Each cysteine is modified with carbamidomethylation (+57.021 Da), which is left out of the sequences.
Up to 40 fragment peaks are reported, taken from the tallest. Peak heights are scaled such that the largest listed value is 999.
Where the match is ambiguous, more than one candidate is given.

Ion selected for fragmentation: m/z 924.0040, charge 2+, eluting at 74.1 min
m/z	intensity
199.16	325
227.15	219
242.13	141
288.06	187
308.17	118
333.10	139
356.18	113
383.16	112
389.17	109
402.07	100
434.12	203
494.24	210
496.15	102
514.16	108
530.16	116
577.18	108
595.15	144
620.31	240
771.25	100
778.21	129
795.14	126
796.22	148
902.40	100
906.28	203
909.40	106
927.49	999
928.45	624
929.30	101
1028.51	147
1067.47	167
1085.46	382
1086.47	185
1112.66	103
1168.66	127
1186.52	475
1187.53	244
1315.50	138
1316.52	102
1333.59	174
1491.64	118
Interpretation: ILEGTFTGTPPISVTWK
Posterior probability: 99%
Mods: none
Formula: C87H135N19O25
Calculated mass: 1845.9877 Da
Error: +3.1 ppm
Bond coverage: 10 of 16
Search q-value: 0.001
Neutral mass: 1845.993 Da
Peak annotations: a2 at 199.16 | b2 at 227.15 | y2 at 333.10 | b3 at 356.18 | y3 at 434.12 | b5-H2O at 496.15 | b5 at 514.16 | y5 at 620.31 | b9-H2O at 902.40 | y8-H2O at 909.40 | y8 at 927.49 | y8 M+1 at 928.45 | y9 at 1028.51 | y10-H2O at 1067.47 | y10 at 1085.46 | y10 M+1 at 1086.47 | y11 at 1186.52 | y11 M+1 at 1187.53 | y12 at 1333.59 | y14 at 1491.64

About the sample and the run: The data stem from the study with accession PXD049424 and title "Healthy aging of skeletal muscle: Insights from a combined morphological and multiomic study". Biological source: Homo sapiens. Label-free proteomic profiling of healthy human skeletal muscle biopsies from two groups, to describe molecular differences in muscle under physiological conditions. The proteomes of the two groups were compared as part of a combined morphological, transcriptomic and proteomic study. Recorded for this sample: material: skeletal muscle biopsy; clinical group: healthy (no neuromuscular disorder); extract: whole tissue protein lysate, tryptic digest. The protein sample was treated with trypsin for digestion. Peptides were fragmented with HCD and the spectra were recorded on Orbitrap Fusion Lumos. Fragments were measured at unit resolution, so match them within 0.5 m/z.